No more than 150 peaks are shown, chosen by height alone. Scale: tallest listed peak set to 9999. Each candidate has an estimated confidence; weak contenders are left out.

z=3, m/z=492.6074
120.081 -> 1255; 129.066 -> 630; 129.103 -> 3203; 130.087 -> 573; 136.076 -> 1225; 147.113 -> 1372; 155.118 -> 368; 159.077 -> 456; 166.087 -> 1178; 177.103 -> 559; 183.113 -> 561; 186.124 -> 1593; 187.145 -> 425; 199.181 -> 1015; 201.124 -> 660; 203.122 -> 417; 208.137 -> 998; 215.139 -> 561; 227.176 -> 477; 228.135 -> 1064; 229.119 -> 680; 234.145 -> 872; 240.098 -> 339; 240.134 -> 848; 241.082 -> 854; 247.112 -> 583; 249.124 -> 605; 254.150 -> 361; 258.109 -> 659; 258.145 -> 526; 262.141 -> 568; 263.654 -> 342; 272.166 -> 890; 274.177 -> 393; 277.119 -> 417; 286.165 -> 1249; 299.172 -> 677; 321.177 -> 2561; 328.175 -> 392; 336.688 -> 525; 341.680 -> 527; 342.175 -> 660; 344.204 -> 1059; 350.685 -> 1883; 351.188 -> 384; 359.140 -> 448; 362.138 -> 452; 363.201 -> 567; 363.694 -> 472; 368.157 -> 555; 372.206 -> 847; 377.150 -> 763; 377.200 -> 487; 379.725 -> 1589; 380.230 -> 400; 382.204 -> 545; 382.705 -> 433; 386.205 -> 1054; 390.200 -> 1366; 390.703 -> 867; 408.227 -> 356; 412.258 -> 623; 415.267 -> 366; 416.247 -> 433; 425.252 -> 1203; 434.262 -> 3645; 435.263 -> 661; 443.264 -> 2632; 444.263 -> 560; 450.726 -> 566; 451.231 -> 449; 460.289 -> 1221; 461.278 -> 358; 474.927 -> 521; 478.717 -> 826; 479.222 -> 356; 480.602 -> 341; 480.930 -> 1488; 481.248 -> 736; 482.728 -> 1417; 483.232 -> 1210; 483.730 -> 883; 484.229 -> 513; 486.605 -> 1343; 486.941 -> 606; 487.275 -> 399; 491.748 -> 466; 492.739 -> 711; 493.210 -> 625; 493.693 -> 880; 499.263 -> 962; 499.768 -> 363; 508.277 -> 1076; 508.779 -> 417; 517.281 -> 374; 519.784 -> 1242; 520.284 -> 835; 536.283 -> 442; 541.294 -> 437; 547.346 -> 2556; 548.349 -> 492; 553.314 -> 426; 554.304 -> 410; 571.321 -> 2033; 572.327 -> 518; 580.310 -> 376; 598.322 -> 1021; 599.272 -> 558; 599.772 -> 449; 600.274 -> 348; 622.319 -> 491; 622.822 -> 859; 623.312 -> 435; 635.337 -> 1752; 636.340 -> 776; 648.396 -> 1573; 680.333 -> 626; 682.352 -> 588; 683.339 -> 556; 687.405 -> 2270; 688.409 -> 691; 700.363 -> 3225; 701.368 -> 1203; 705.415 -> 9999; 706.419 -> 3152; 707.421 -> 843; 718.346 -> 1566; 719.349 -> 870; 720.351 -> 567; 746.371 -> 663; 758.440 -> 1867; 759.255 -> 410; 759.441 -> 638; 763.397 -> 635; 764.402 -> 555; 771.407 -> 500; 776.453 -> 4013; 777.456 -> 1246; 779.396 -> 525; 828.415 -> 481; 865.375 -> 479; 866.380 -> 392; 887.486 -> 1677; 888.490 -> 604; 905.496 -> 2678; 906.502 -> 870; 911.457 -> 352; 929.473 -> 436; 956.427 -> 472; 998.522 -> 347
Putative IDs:
- GKGTVQEAGTLLSSK | 0.99
Theoretical neutral mass: 1474.7991 Da | Precursor error: +0.8 ppm | Intensity explained: 62% | Backbone bonds with an ion: 11 of 14 | Protein match: Ankyrin repeat and MYND domain-containing protein 2 (ANKMY2, Q8IV38) | Position in protein: 21-35 | Species: Homo sapiens | Order not fixed by the main ion series: G1-K2, G3-V5
Matched peaks: {"129.07": "int(AG)", "129.10": "y(1)-H2O", "130.09": "y(1)-NH3", "147.11": "y(1)", "159.08": "int(GT)", "183.11": "int(TV-H2O)", "186.12": "b(2)", "187.15": "int(TL-CO)", "199.18": "int(LL-CO)", "201.12": "int(TV)", "215.14": "int(TL)", "227.18": "int(LL)", "228.14": "int(VQ)", "234.15": "y(2)", "240.10": "int(QE-H2O)", "240.13": "int(GTV-H2O)", "258.11": "int(QE)", "258.15": "int(GTV)", "274.18": "y(5)(2+)", "286.17": "b(6)(2+)", "321.18": "y(3)", "341.68": "b(7)-H2O(2+)", "342.18": "b(7)-NH3(2+)", "344.20": "y(7)-H2O(2+)", "350.69": "b(7)(2+)", "351.19": "b(7)(2+) M+1", "377.20": "b(8)-H2O(2+)", "379.73": "y(8)-H2O(2+)", "380.23": "y(8)-H2O(2+) M+1", "386.21": "b(8)(2+)", "415.27": "a(5)", "416.25": "y(4)-H2O", "425.25": "b(5)-H2O", "434.26": "y(4)", "435.26": "y(4) M+1", "443.26": "b(5)", "444.26": "b(5) M+1", "486.61": "parent-H2O(3+)", "486.94": "parent-H2O(3+) M+1", "487.28": "parent-H2O(3+) M+2", "508.28": "y(10)-H2O(2+)", "508.78": "y(10)-H2O(2+) M+1", "517.28": "y(10)(2+)", "547.35": "y(5)", "548.35": "y(5) M+1", "553.31": "b(6)-H2O", "571.32": "b(6)", "572.33": "b(6) M+1", "648.40": "y(6)", "682.35": "b(7)-H2O", "683.34": "b(7)-NH3", "687.41": "y(7)-H2O", "688.41": "y(7)-H2O M+1", "700.36": "b(7)", "701.37": "b(7) M+1", "705.42": "y(7)", "706.42": "y(7) M+1", "707.42": "y(7) M+2", "758.44": "y(8)-H2O", "759.44": "y(8)-H2O M+1", "771.41": "b(8)", "776.45": "y(8)", "777.46": "y(8) M+1", "828.42": "b(9)", "887.49": "y(9)-H2O", "888.49": "y(9)-H2O M+1", "905.50": "y(9)", "906.50": "y(9) M+1", "911.46": "b(10)-H2O", "929.47": "b(10)"}

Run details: Sampled organism(s): Homo sapiens. The peptide ions were fragmented by HCD.